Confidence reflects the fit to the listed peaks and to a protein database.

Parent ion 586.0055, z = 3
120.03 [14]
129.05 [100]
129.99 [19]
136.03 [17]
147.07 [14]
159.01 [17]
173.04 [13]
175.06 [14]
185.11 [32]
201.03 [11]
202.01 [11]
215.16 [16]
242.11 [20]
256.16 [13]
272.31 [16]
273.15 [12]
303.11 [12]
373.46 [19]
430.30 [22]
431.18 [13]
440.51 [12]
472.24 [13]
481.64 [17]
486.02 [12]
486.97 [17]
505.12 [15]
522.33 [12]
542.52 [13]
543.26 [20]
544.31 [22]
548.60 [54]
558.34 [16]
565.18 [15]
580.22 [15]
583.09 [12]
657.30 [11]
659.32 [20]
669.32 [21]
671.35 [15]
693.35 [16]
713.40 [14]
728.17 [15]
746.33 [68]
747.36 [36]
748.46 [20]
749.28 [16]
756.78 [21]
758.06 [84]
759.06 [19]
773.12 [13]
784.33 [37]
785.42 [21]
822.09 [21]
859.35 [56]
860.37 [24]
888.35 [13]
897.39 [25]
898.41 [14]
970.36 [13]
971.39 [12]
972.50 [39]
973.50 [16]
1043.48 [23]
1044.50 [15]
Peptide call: LKEDNLALLSDLKQR
Probability correct: 99%
Formula: C76H134N22O25
Monoisotopic mass: 1754.9890 Da
Precursor error: +3.2 ppm
From protein: Uncharacterized protein (A0A913WWE5)
Residues the ladder does not order: D4-L6
Labelled peaks: 175.06 y1, 242.11 b2, 303.11 y2, 430.30 y7²⁺, 431.18 y3, 486.97 y8²⁺, 522.33 y9²⁺, 544.31 y4, 548.60 y14³⁺, 580.22 precursor-H2O³⁺, 659.32 y5, 693.35 y12²⁺, 713.40 b6, 746.33 y6, 747.36 y6 iso1, 758.06 y13²⁺, 784.33 b7, 785.42 b7 iso1, 822.09 y14²⁺, 859.35 y7, 860.37 y7 iso1, 897.39 b8, 898.41 b8 iso1, 972.50 y8, 973.50 y8 iso1, 1043.48 y9, 1044.50 y9 iso1

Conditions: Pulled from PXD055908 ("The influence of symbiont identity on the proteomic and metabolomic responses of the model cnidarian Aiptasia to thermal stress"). In terms of species, the sample is from Exaiptasia diaphana. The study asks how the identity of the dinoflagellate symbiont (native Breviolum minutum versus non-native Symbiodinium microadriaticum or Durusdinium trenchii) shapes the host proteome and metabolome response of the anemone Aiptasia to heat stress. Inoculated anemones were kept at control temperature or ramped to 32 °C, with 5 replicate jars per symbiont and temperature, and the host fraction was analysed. Conditions of this sample: material: host tissue fraction (symbionts removed). The digestion used trypsin. The spectra come from Orbitrap Fusion Lumos, and fragmentation was by HCD. Fragments were measured at unit resolution, so match them within 0.5 m/z.